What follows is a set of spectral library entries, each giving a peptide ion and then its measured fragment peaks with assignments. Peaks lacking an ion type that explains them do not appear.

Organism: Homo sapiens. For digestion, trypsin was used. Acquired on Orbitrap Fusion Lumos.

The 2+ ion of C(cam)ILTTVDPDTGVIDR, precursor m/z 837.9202
173.129,16 = TV-CO internal;
175.118,120 = y1;
183.112,38 = TV-H2O internal;
187.144,16 = LT-CO internal;
199.179,18 = IL-CO internal;
201.123,23 = TV internal;
215.138,37 = LT internal;
227.174,16 = IL internal;
246.126,857 = a2;
274.122,559 = b2;
290.145,23 = y2;
316.149,20 = TVD internal;
369.196,12 = b3-H2O;
387.206,176 = b3;
403.229,30 = y3;
470.241,53 = b4-H2O;
488.255,43 = b4;
559.318,32 = y5;
571.289,49 = b5-H2O;
642.359,15 = y6-H2O;
660.368,266 = y6;
670.358,22 = b6-H2O;
775.393,32 = y7;
855.425,26 = y8-NH3;
872.445,1000 = y8;
969.466,13 = y9-H2O;
987.473,309 = y9;
1086.540,199 = y10;
1187.587,248 = y11;
1270.632,16 = y12-H2O;
1288.635,311 = y12;
1383.700,17 = y13-H2O;
1401.716,212 = y13
How sure: 99%

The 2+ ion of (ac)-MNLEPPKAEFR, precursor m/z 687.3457
120.080,43 = F immonium;
146.063,66 = a1;
174.058,143 = b1;
175.118,48 = y1;
200.139,88 = KA internal;
215.139,17 = LE-CO internal;
226.156,20 = PK internal;
228.134,73 = NL internal;
243.132,25 = LE internal;
288.101,440 = b2;
322.187,108 = y2;
357.176,61 = NLE internal;
373.190,106 = a3;
374.209,51 = y6++;
401.186,152 = b3;
422.738,294 = y7++;
451.229,23 = y3;
478.252,42 = y8-H2O++;
522.273,26 = y4;
523.283,52 = PPKAE internal;
650.360,21 = y5;
678.835,33 = p-NH3++;
747.415,120 = y6;
827.444,47 = y7-NH3;
844.467,1000 = y7;
955.509,32 = y8-H2O;
973.511,167 = y8;
1086.589,41 = y9
How sure: 99%

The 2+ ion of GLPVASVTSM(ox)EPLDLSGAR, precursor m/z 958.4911
169.133,745 = PV-CO internal;
175.119,163 = y1;
197.128,578 = PV internal;
268.165,980 = b3;
303.178,127 = y3;
339.242,92 = a4;
355.197,274 = PVAS internal;
367.231,87 = b4;
390.210,176 = y4;
410.275,225 = a5;
438.271,150 = b5;
503.294,721 = y5;
525.305,115 = b6;
618.314,118 = y6;
828.459,876 = y8;
841.437,83 = y17-CH4SO++;
873.445,156 = y17++;
1127.570,453 = y11-CH4SO;
1191.574,538 = y11;
1228.619,792 = y12-CH4SO;
1275.606,100 = y12-NH3;
1292.616,1000 = y12;
1391.682,344 = y13;
1414.719,464 = y14-CH4SO;
1478.721,565 = y14;
1549.751,313 = y15
How sure: 99%